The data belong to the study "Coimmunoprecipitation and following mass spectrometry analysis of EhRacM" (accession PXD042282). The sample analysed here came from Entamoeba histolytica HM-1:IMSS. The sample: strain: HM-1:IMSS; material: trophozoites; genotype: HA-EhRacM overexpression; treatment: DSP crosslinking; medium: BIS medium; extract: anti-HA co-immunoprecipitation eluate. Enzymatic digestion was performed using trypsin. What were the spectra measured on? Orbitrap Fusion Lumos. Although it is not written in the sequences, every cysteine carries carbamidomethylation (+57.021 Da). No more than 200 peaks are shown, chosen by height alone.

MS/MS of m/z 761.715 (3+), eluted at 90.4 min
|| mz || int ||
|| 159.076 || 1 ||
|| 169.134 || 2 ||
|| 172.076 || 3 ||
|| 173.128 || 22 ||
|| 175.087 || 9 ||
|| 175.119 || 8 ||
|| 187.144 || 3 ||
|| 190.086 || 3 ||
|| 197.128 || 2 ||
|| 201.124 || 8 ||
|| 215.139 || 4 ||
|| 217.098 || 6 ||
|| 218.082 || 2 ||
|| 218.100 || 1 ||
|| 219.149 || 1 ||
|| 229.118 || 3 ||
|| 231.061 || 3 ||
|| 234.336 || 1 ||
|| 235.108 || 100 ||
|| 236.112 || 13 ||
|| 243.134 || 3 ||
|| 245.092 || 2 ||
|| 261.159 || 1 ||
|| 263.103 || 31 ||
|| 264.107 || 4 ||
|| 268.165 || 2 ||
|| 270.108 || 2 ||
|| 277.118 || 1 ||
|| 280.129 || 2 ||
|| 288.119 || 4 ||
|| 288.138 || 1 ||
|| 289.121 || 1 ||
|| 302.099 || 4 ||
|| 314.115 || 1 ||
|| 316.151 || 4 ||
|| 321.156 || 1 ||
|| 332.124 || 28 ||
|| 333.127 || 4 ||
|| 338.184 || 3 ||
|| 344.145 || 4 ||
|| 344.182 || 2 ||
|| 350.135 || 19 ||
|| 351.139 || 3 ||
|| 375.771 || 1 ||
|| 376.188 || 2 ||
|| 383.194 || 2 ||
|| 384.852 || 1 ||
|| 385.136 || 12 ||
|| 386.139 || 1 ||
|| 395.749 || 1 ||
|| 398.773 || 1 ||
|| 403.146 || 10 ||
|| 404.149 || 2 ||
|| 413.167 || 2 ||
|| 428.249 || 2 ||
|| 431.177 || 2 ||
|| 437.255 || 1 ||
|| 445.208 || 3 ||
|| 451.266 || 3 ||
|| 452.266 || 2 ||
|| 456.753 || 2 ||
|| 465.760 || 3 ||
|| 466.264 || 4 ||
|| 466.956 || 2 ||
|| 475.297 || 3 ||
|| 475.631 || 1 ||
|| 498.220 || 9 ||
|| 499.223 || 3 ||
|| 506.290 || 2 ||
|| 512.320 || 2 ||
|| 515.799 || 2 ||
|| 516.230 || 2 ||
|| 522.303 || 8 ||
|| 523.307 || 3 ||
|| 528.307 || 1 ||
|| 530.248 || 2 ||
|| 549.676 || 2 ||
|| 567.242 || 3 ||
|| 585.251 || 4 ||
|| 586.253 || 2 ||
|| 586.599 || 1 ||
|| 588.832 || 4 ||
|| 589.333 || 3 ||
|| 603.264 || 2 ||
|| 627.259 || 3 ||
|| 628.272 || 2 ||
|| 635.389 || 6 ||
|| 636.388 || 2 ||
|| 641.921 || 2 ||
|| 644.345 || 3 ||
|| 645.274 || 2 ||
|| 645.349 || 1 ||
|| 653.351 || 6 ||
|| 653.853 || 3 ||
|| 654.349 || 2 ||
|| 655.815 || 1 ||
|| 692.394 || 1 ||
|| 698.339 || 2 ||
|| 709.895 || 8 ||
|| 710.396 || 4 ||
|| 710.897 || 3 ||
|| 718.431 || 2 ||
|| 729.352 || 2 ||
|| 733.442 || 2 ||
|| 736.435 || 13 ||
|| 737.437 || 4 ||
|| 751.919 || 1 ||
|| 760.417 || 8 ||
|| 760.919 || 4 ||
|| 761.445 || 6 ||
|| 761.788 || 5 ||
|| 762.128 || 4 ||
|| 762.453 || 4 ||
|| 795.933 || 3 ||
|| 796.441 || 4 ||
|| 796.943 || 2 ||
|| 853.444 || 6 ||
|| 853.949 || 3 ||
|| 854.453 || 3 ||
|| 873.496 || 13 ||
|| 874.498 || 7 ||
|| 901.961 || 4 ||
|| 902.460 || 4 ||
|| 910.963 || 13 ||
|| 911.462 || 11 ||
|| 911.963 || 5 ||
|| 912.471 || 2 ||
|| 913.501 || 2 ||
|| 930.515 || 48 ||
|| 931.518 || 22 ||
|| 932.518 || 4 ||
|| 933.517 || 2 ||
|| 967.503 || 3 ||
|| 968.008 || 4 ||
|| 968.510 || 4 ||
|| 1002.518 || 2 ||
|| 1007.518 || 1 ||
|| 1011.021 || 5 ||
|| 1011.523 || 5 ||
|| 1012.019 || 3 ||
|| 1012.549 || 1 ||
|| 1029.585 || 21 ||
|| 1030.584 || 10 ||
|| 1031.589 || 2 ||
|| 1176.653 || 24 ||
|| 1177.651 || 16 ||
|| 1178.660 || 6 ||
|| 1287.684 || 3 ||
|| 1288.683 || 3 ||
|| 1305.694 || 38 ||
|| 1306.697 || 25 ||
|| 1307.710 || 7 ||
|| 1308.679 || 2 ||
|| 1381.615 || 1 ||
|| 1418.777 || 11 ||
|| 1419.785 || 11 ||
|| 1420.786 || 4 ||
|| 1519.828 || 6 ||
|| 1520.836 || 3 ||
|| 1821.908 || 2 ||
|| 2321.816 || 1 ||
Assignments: 175.119 = y1+ +R, 338.184 = y2+ +Y, 451.266 = y3+ +L, 522.303 = y4+ +A, 635.389 = y5+ +I, 736.435 = y6+ +T, 873.496 = y7+ +H, 437.255 = y7++, 930.515 = y8+ +G, 465.760 = y8++, 1029.585 = y9+ +V, 1176.653 = y10+ +F, 588.832 = y10++, 1305.694 = y11+ +E, 653.351 = y11++, 1418.777 = y12+ +I, 709.895 = y12++, 1519.828 = y13+ +T, 795.933 = y14++ +A, 853.444 = y15++ +D, 910.963 = y16++ +D, 967.503 = y17++ +L, 1011.021 = y18++ +S, 263.103 = b2+ +DF, 350.135 = b3+ +S, 321.156 = y2-NH3+, 718.431 = y6-H2O+, 428.249 = y7-H2O++, 456.753 = y8-H2O++, 1012.549 = y9-NH3+, 506.290 = y9-H2O++, 1287.684 = y11-H2O+, 644.345 = y11-H2O++, 901.961 = y16-H2O++, 245.092 = b2-H2O+, 332.124 = b3-H2O+, 445.208 = b4-H2O+, 235.108 = a2+, 173.128 = internal SL-CO, 187.144 = internal TI-CO, 197.128 = internal TI-H2O, 201.124 = internal SL, 215.139 = internal TI, 229.118 = internal LD, 231.061 = internal DD, 243.134 = internal IE, 270.108 = internal DAT-H2O, 277.118 = internal EF, 288.119 = internal DAT, 302.099 = internal DDA, 316.151 = internal SLD, 344.145 = internal LDD, 344.182 = internal TIE, 376.188 = internal EFV, 403.146 = internal DDAT, 431.177 = internal SLDD, 236.112 = a2+ 13C, 264.107 = b2+ 13C, 289.121 = internal DAT 13C, 333.127 = b3-H2O+ 13C, 351.139 = b3+ 13C, 404.149 = internal DDAT 13C, 452.266 = y3+ 13C, 523.307 = y4+ 13C, 589.333 = y10++ 13C, 636.388 = y5+ 13C, 653.853 = y11++ 13C, 654.349 = y11++ 13C2, 710.396 = y12++ 13C, 710.897 = y12++ 13C2, 737.437 = y6+ 13C, 796.441 = y14++ 13C, 796.943 = y14++ 13C2, 853.949 = y15++ 13C, 854.453 = y15++ 13C2, 874.498 = y7+ 13C, 902.460 = y16-H2O++ 13C, 911.462 = y16++ 13C, 911.963 = y16++ 13C2, 912.471 = y16++ 13C3, 931.518 = y8+ 13C, 932.518 = y8+ 13C2, 933.517 = y8+ 13C3, 968.008 = y17++ 13C, 968.510 = y17++ 13C2, 1011.523 = y18++ 13C, 1012.019 = y18++ 13C2, 1030.584 = y9+ 13C, 1031.589 = y9+ 13C2, 1177.651 = y10+ 13C, 1178.660 = y10+ 13C2, 1288.683 = y11-H2O+ 13C, 1306.697 = y11+ 13C, 1307.710 = y11+ 13C2, 1419.785 = y12+ 13C, 1420.786 = y12+ 13C2, 1520.836 = y13+ 13C
Best match: DFSLDDATIEFVGHTIALYR - 0.99
Molecular formula: C104H155N25O33; Theoretical neutral mass: 2282.1219 Da; Share of listed intensity explained: 82%; Bonds covered: 18 of 19; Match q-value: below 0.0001; Measured neutral mass: 2282.123 Da; Order taken from the database: D1-F2